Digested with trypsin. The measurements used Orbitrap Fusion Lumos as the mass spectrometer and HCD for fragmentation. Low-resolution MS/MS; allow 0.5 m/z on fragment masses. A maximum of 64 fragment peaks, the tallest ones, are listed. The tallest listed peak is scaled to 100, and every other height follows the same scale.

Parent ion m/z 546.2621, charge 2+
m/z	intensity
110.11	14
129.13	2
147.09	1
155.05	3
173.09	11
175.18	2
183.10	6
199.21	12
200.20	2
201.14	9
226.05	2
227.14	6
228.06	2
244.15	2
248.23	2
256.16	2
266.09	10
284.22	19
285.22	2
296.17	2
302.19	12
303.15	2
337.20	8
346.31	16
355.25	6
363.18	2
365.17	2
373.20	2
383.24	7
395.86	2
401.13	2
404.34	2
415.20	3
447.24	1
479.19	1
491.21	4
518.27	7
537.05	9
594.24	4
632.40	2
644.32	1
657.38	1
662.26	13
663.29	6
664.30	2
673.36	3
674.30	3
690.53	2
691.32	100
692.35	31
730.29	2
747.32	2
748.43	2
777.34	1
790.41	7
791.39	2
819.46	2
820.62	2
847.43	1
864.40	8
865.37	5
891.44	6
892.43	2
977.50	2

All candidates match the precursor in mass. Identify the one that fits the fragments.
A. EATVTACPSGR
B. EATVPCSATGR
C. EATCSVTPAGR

Option B: EATVPCSATGR. Matching b and y ions: 9 for A, 12 for B and 8 for C.

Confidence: high, 99%
Annotated peaks:
ion	m/z
y1 +R	175.18
y5	491.21
y6 +C	594.24
y7 +P	691.32
y7^2+	346.31
y8 +V	790.41
y8^2+	395.86
y9 +T	891.44
b2 +EA	201.14
b3 +T	302.19
b4 +V	401.13
y7-18	673.36
y7-17	674.30
y7-18^2+	337.20
b2-18	183.10
b3-18	284.22
b4-18	383.24
a2	173.09
precursor-18^2+	537.05
y7 13C	692.35
y8 13C	791.39
y9 13C	892.43